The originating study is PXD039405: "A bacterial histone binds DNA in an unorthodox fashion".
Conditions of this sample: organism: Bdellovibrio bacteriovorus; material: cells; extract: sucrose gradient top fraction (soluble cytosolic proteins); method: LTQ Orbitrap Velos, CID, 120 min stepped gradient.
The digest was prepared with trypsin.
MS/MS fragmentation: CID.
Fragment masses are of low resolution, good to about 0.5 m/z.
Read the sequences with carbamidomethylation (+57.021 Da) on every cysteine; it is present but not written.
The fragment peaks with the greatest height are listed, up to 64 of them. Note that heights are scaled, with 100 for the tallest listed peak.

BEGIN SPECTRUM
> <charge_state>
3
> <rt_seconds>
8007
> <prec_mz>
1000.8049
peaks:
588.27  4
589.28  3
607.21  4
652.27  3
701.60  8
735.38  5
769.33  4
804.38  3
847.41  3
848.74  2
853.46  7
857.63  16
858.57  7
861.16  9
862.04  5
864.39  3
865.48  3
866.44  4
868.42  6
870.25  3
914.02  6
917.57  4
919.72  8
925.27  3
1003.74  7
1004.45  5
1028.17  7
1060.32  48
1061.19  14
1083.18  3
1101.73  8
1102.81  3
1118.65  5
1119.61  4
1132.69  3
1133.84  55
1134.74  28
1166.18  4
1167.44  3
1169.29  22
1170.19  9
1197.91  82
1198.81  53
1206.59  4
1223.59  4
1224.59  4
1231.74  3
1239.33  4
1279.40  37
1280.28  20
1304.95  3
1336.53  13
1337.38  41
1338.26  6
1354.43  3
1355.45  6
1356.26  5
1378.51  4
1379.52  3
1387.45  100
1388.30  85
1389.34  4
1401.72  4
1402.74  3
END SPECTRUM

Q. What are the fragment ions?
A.
y5: 652.27
y7 +TD: 868.42
y9 +HI: 1118.65
y10 +L: 1231.74
y12 +GL: 1401.72
y12++: 701.60
y15++ +GM[Oxidation]D: 861.16
y19++: 1060.32
y20++ +F: 1133.84
y21++ +A: 1169.29
y22++ +G: 1197.91
y23++ +Y: 1279.40
y24++ +D: 1336.53
y25++ +T: 1387.45
b5: 607.21
b7 +GA: 735.38
b11: 1223.59
b8-H2O: 864.39
b11-NH3: 1206.59
y9 iso1: 1119.61
y12 iso1: 1402.74

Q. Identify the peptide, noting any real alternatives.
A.
* NITDYGAFIDLGGM[Oxidation]DGLLHITDM[Oxidation]SWGR | firm

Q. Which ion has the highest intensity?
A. The ion y25++ accounts for m/z 1387.45: the last 25 residues (TDYGAFIDLGGMDGLLHITDMSWGR), charge 2+.

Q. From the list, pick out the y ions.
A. y5, y7, y9, y10, y12, y15, y19, y20, y21, y22, y23, y24 and y25.

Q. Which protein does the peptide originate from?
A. Small ribosomal subunit protein bS1 (AZI86_17715, A0A150WFZ1, Bdellovibrio bacteriovorus), residues 212 to 238 (not unique: other genes encoding it, 2).